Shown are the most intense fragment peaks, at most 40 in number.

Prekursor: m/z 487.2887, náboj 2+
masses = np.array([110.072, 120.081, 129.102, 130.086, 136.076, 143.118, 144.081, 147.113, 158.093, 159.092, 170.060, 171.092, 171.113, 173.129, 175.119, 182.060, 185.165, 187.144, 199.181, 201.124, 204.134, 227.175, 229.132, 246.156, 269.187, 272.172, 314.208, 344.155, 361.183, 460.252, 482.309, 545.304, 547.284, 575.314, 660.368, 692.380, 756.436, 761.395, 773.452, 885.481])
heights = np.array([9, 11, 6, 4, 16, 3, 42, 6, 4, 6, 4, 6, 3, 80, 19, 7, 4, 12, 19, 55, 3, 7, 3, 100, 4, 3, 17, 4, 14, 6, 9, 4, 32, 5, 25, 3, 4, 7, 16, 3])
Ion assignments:
- y1 +R, 175.12
- y2 +A, 246.16
- y3 +N[Deamidated], 361.18
- y4 +V, 460.25
- y5 +S, 547.28
- y6 +L, 660.37
- y7 +L, 773.45
- b2 +SL, 201.12
- b3 +L, 314.21
- y1-NH3, 158.09
- y2-NH3, 229.13
- y3-NH3, 344.16
- a2, 173.13
- LL-CO internal, 199.18
- LL internal, 227.18
Possible peptides:
* SLLLSVN[Deamidated]AR | 99%
Monoisotopic mass: 972.5604 Da
Error: +2.5 ppm
Explained intensity: 69%
Backbone bonds with an ion: 7 of 8
Source protein: Neutral alpha-glucosidase AB (GANAB, Q14697)
Organism: Homo sapiens
Precursor neutral mass: 972.563 Da

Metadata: Species sampled: Homo sapiens. Experimental condition: method: Q Exactive, LC-MS/MS. The digestion used trypsin. The data were collected using HCD fragmentation.